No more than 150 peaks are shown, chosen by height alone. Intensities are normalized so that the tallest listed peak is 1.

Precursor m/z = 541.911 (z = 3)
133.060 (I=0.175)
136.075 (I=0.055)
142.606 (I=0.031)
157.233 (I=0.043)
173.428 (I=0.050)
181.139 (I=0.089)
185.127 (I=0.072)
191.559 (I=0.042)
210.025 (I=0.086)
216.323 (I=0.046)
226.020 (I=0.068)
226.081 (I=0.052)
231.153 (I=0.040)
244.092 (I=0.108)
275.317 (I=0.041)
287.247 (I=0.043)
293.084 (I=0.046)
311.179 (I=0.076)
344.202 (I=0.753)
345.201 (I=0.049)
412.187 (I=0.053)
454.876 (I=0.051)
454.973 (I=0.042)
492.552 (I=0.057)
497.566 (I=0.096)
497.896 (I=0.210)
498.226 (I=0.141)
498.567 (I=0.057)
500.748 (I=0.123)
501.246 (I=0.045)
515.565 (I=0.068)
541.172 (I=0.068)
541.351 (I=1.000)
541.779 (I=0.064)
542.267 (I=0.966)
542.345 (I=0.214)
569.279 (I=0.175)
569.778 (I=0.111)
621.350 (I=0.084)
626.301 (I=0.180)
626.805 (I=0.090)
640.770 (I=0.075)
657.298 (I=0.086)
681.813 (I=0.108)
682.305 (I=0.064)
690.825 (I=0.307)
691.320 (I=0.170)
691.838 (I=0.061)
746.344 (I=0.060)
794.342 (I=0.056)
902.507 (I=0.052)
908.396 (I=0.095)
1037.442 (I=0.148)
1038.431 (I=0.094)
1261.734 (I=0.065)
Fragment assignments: 181.139 -> y(1) +R[Label:13C(6)], 344.202 -> y(2) +Y, 621.350 -> y(4) +R[Label:13C(6)]D, 311.179 -> y(4)^2, 500.748 -> y(7)^2 +YTD, 569.279 -> y(8)^2 +H, 626.301 -> y(9)^2 +N, 690.825 -> y(10)^2 +E, 244.092 -> b(2) +DQ, 640.770 -> b(10)^2, 681.813 -> y(10)-H2O^2, 682.305 -> y(10)-NH3^2, 746.344 -> y(11)-NH3^2, 226.081 -> b(2)-H2O, 542.267 -> internal YTDR[Label:13C(6)], 136.075 -> imm(Y), 501.246 -> y(7)^2+i, 569.778 -> y(8)^2+i, 626.805 -> y(9)^2+i
Top candidate: DQENHYTDR[Label:13C(6)]DYR[Label:13C(6)] - 0.99
Modifications: a heavy SILAC label on R9 and a heavy SILAC label on R12
Elemental formula: C54[13C]12H94N22O26
Theoretical neutral mass: 1622.7112 Da
Bonds covered: 7 of 11
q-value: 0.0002
Taxon: Homo sapiens
Observed mass: 1622.711 Da

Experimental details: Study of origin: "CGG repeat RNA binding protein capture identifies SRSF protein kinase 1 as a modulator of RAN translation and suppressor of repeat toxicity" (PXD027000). The biological source of the sample is Homo sapiens. Sample conditions: strain: HEK293T; material: cells; extract: FLAG pull-down of PP7-tagged RNA. For digestion, trypsin was used. Note that the data were acquired on Orbitrap Fusion with HCD fragmentation.